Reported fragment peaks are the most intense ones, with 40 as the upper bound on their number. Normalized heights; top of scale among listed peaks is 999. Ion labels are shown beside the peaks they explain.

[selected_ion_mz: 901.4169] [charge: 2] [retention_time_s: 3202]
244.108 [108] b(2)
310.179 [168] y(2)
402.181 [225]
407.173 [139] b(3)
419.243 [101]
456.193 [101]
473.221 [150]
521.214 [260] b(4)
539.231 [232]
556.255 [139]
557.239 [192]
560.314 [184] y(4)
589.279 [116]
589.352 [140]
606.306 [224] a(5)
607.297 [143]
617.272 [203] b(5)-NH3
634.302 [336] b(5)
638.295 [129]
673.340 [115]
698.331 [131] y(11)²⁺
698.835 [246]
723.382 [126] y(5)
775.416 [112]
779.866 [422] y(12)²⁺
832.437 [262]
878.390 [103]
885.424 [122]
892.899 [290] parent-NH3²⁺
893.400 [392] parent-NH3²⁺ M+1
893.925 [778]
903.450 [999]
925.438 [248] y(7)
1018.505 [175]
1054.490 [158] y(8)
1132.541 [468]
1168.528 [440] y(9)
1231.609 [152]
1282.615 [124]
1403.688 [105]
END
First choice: GWYNINESDYHIYK (confident, 99%)
Modifications: none | Intensity explained: 41% | Bond coverage: 9 of 13 | Measured neutral mass: 1800.819 Da

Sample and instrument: The origin of the sample is Adineta vaga. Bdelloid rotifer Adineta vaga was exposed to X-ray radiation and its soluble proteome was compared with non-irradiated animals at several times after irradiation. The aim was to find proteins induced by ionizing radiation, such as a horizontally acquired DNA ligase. Recorded for this sample: material: whole animal soluble protein extract. Enzymatic digestion was performed using trypsin. The instrument used was timsTOF Pro.